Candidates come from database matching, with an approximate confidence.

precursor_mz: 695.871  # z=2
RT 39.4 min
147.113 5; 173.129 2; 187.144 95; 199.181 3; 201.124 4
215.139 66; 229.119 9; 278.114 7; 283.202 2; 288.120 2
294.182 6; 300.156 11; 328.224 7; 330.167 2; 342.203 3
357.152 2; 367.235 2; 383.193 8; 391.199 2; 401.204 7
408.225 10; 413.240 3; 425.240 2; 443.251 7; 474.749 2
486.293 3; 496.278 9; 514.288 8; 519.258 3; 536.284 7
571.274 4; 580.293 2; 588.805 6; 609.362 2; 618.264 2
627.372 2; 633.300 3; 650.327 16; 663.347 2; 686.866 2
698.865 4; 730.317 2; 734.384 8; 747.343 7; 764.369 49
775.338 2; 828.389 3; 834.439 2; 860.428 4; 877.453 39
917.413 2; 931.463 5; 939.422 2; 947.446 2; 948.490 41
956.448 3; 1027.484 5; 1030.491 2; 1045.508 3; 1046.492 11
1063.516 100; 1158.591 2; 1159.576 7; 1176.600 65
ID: TLIDALNNQNFK (0.99)
Elemental formula: C61H99N17O20
Intensity explained: 89%
Bonds covered: 10 of 11
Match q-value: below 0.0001
Protein: DNA annealing helicase and endonuclease ZRANB3 (ZRANB3, Q5FWF4)
Taxon: Homo sapiens
Order not shown by the fragments: T1-L2
Peak identities: y1 = 147.11, a2 = 187.14, internal-ID-CO = 201.12, b2 = 215.14, internal-ID = 229.12, y2 = 294.18, internal-IDA = 300.16, b3 = 328.22, internal-LID = 342.20, internal-NNQ = 357.15, y3-NH3 = 391.20, y3 = 408.23, internal-LIDA = 413.24, b4-H2O = 425.24, b4 = 443.25, y8 2+ = 474.75, a5 = 486.29, b5-H2O = 496.28, b5 = 514.29, y4-NH3 = 519.26, y4 = 536.28, y10-NH3 2+ = 580.29, y10 2+ = 588.81, b6-H2O = 609.36, b6 = 627.37, y5-NH3 = 633.30, y5 = 650.33, precursor-H2O 2+ = 686.87, y6-NH3 = 747.34, y6 = 764.37, y7-NH3 = 860.43, y7 = 877.45, y8-NH3 = 931.46, y8 = 948.49, y9-H2O = 1045.51, y9-NH3 = 1046.49, y9 = 1063.52, y10-H2O = 1158.59, y10-NH3 = 1159.58, y10 = 1176.60

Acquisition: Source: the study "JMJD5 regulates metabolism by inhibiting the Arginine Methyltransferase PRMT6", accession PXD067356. Species in the dataset: Homo sapiens and Mus musculus. The protein sample was treated with trypsin for digestion. Precursors were fragmented using HCD; instrument: Orbitrap Fusion Lumos.